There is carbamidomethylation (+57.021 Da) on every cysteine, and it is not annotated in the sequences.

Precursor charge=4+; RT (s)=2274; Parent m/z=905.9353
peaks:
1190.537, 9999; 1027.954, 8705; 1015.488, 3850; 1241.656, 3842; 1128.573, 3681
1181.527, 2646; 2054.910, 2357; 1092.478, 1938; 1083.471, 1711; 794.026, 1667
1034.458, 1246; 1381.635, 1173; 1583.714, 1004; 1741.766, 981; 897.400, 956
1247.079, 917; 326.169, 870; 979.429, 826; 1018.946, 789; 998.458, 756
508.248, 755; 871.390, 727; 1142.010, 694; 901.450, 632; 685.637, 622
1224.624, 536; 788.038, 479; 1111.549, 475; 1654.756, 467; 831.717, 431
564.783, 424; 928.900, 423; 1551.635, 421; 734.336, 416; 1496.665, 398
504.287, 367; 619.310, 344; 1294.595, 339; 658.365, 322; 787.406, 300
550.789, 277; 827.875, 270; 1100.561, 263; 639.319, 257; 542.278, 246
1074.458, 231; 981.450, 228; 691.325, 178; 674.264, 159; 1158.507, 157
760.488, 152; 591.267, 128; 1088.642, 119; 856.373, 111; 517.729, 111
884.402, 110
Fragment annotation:
504.287	y5
619.310	y6 +D
734.336	y7 +D
897.400	y8 +Y
1034.458	y9 +H
517.729	y9^2
1181.527	y10 +F
591.267	y10^2
1294.595	y11 +I
1381.635	y12 +S
691.325	y12^2
1496.665	y13 +D
1583.714	y14 +S
1654.756	y15 +A
827.875	y15^2
1741.766	y16 +S
871.390	y16^2
928.900	y17^2 +D
979.429	y18^2 +T
2054.910	y19 +P
1027.954	y19^2
685.637	y19^3
1092.478	y20^2 +E
1142.010	y21^2 +V
1190.537	y22^2 +P
794.026	y22^3
1247.079	y23^2 +L
831.717	y23^3
658.365	b5
787.406	b6 +E
901.450	b7 +N
1015.488	b8 +N
508.248	b8^2
1128.573	b9 +I
564.783	b9^2
1241.656	b10 +L
1018.946	y19-18^2
1083.471	y20-18^2
998.458	b8-17
1111.549	b9-17
1224.624	b10-17
Likeliest peptide: KTWELENNILPVEPTDSASDSIFHYDDASQAK [near certain]
Calculated monoisotopic mass: 3619.6955 Da
Matched intensity: 93%
Organism: Arabidopsis thaliana
Measured neutral mass: 3619.712 Da
Residues the ladder does not order: K1-L5, A28-K32

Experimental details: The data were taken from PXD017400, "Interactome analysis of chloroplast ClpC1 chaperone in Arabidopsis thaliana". Derived from Arabidopsis thaliana. Conditions of this sample: material: rosette leaf, StrepTactin affinity eluate. The protease used was trypsin. The instrument in this experiment was Q Exactive.